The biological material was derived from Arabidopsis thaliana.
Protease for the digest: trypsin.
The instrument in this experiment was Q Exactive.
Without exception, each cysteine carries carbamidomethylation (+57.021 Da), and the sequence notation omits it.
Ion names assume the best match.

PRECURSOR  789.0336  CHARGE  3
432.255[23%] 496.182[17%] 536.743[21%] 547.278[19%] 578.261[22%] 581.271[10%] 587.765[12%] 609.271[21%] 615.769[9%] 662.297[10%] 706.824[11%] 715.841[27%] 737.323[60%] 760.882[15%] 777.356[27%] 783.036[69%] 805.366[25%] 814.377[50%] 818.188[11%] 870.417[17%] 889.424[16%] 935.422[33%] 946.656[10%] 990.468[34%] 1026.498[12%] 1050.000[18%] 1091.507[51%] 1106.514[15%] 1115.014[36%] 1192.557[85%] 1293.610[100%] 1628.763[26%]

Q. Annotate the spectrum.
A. 662.297: y5; 889.424: y7 +VQ; 990.468: y8 +T; 1091.507: y9 +T; 1192.557: y10 +T; 1293.610: y11 +T; 715.841: y12(2+) +H; 1628.763: y14 +PT; 1050.000: y18(2+); 496.182: b4; 609.271: b5 +I; 737.323: b6 +Q; 935.422: b8 +PT; 536.743: b9(2+) +H; 706.824: y12-H2O(2+); 870.417: y15-NH3(2+); 578.261: b10-H2O(2+); 581.271: a5; 783.036: p-H2O(3+)

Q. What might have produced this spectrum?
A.
- HEDNIQPTHTTTTVQDDAWR, 99%